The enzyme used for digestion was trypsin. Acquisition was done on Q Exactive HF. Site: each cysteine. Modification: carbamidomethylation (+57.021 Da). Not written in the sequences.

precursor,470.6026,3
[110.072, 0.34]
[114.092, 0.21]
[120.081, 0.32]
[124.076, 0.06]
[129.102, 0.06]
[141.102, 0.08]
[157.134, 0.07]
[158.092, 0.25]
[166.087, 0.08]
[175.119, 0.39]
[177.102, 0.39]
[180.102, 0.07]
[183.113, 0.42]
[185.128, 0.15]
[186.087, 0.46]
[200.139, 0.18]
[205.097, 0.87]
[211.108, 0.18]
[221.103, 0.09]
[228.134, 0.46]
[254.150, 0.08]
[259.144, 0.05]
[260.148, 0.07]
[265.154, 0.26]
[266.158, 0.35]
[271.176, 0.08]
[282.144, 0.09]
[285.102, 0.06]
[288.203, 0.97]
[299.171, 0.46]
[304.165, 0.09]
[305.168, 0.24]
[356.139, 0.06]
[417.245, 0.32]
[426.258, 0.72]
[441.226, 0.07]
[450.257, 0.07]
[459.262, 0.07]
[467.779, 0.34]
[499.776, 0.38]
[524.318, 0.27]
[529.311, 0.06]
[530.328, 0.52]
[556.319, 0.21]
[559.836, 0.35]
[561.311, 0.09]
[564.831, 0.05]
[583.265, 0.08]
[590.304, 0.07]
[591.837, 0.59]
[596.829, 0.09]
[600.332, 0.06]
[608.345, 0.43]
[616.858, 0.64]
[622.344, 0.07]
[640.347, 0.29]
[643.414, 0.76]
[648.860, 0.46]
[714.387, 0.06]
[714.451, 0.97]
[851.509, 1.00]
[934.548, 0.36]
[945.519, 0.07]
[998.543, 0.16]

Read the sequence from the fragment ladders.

A precursor at m/z 470.6026 with charge 3+ means a neutral mass of 1408.786 Da.

y series, C-terminal residue first, counted from water plus a proton (19.018):
y1 175.119: +156.101 = R
y2 288.203: +113.084 = L/I
y3 417.245: +129.042 = E
y4 530.328: +113.083 = L/I
y5 643.414: +113.086 = L/I
y6 714.451: +71.037 = A
y7 851.509: +137.058 = H
y8 998.543: +147.034 = M(+15.99)
The last y ion falls 411.25 short of MH+, which corresponds to an open gap

The b-ion series, read from the N-terminus, with a start of 1.007 (one proton):
b2 228.134: +227.127 = possibly A + R, or L/I + N, or Q + V (order not shown)
b3 299.171: +71.037 = A

Between the cleavages of b 299.171 and y 998.543, by the precursor mass: 113.09 = L/I

What the steps support is [227.127]ALM(ox)HALLELR; they leave the rest open. L = Leu or Ile.

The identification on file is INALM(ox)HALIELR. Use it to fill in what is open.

- IN: calculated 227.127, observed 227.127
The whole peptide comes to 1408.786 Da, against 1408.786 measured.

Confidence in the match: 99%
Fragment matches: 851.509 -> y7, 714.451 -> y6, 288.203 -> y2, 643.414 -> y5, 426.258 -> y7²⁺, 616.858 -> y11-CH4SO²⁺, 591.837 -> y10²⁺, 530.328 -> y4, 186.087 -> internal-NA, 648.860 -> y11²⁺, 228.134 -> b2, 299.171 -> b3, 175.119 -> y1, 499.776 -> y8²⁺, 934.548 -> y8-CH4SO, 559.836 -> y10-CH4SO²⁺, 467.779 -> y8-CH4SO²⁺, 110.072 -> immonium H, 417.245 -> y3, 640.347 -> y11-NH3²⁺, 524.318 -> y9-CH4SO²⁺, 158.092 -> y1-NH3, 556.319 -> y9²⁺, 211.108 -> b2-NH3, 200.139 -> a2, 998.543 -> y8, 185.128 -> internal-AL, 282.144 -> b3-NH3, 271.176 -> a3, 157.134 -> internal-AL-CO, 356.139 -> internal-M(ox)HA, 285.102 -> internal-M(ox)H